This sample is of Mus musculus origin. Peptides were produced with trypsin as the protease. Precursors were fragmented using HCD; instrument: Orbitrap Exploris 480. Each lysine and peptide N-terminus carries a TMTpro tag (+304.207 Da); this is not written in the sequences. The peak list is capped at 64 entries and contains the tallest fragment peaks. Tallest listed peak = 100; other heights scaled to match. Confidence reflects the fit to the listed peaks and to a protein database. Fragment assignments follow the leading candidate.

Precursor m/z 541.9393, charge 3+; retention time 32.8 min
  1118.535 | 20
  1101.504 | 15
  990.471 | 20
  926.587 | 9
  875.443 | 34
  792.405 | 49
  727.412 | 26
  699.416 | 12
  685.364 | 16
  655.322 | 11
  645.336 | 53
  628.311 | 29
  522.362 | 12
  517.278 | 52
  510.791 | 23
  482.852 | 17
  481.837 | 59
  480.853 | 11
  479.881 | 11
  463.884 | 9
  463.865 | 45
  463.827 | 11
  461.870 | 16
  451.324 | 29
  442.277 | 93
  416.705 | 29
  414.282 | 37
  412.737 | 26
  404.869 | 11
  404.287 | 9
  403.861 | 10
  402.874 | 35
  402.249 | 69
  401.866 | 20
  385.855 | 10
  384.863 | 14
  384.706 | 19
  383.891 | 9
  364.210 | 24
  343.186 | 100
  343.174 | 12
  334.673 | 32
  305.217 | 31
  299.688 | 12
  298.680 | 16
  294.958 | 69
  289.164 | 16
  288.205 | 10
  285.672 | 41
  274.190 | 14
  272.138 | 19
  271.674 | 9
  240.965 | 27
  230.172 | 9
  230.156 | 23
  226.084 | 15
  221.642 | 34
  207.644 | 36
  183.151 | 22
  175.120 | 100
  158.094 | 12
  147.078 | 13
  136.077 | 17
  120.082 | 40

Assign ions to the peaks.
imm F	120.082
y1-NH3	158.094
y1	175.120
b1^2	221.642
y2-NH3	272.138
b2^2	285.672
y2	289.164
tag ion	305.217
b3-NH3^2	334.673
b3^2	343.186
y3	402.249
a1	414.282
b4^2	416.705
b1	442.277
y4	517.278
y5-NH3	628.311
y5	645.336
b3	685.364
y6	792.405
y7-CH4SO	875.443
y8-CH4SO	990.471
y9-CH4SO	1118.535

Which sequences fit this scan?
HQDM[Oxidation]FQDLNR (very strong)

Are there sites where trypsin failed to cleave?
No missed sites.

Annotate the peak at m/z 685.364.
m/z 685.364: b3, the first 3 residues (HQD), charge 1+.

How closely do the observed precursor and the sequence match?
Theoretical m/z = 541.9338, thus error = +10.1 ppm.

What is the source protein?
Adhesion G protein-coupled receptor B1 (Adgrb1, Q3UHD1), residues 1490 to 1499.